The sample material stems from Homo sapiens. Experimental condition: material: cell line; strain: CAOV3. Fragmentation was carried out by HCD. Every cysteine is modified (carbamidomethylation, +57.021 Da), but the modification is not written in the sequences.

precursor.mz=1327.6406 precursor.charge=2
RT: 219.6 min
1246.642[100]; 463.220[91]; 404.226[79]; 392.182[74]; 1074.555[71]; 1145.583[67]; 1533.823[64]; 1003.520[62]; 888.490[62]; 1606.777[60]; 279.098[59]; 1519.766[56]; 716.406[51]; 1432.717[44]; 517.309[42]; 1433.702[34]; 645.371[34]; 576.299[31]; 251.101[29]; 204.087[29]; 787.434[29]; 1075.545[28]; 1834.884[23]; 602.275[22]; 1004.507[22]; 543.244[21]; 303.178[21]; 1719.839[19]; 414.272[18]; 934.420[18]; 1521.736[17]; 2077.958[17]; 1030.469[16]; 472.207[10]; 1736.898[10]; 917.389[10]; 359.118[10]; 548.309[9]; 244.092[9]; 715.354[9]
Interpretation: DYIALNEDLSSWTAADTAAQITQR selected as M+1, 0.85
Modified residues: none | Elemental formula: C114H177N31O42 | Calculated mass: 2652.2667 Da
Interpreted peaks:
1246.642[100] <y(12)>; 463.220[91] <b(4)>; 404.226[79] <y(3)>; 392.182[74] <b(3)>; 1074.555[71] <y(10)>; 1145.583[67] <y(11)>; 1533.823[64] <?>; 1003.520[62] <y(9)>; 888.490[62] <y(8)>; 1606.777[60] <y(15)>; 279.098[59] <b(2)>; 1519.766[56] <y(14)>; 716.406[51] <y(6)>; 1432.717[44] <y(13)>; 517.309[42] <y(4)>; 1433.702[34] <?>; 645.371[34] <y(5)>; 576.299[31] <b(5)>; 251.101[29] <a(2)>; 204.087[29] <?>; 787.434[29] <y(7)>; 1075.545[28] <?>; 1834.884[23] <y(17)>; 602.275[22] <?>; 1004.507[22] <?>; 543.244[21] <?>; 303.178[21] <y(2)>; 1719.839[19] <?>; 414.272[18] <?>; 934.420[18] <b(8)>; 1521.736[17] <?>; 2077.958[17] <y(19)>; 1030.469[16] <b(9)-NH3>; 472.207[10] <LNED internal>; 1736.898[10] <?>; 917.389[10] <b(8)-NH3>; 359.118[10] <NED internal>; 548.309[9] <a(5)>; 244.092[9] <NE internal>; 715.354[9] <?>